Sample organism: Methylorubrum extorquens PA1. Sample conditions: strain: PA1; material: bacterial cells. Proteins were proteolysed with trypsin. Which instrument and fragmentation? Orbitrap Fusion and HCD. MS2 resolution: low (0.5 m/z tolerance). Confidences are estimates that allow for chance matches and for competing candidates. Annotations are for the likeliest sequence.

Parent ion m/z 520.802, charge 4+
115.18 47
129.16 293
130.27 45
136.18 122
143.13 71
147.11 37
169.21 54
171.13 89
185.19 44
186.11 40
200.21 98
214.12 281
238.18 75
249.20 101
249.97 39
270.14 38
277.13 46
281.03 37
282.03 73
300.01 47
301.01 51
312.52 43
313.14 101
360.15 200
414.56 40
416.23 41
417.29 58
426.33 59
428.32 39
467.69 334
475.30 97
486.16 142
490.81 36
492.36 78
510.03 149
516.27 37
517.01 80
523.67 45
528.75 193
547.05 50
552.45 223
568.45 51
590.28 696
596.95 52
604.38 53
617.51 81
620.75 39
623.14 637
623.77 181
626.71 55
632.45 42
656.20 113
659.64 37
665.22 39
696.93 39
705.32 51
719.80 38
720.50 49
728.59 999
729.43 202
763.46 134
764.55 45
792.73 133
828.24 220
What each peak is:
y3+ 360.15
y4+ 475.30
y5+ 604.38
y9++ 517.01
y13++ 728.59
y13+++ 486.16
y14++ 792.73
y14+++ 528.75
y15++ 828.24
y15+++ 552.45
y16+++ 590.28
y17+++ 623.14
y18+++ 656.20
b1+ 115.18
b2+ 214.12
b3+ 313.14
b4+ 426.33
b5++ 249.20
Best hit: (+43.01)-AVVLAKPGRIDLSLEDKGR
Assignment confidence: moderate
Measured neutral mass: 2079.179 Da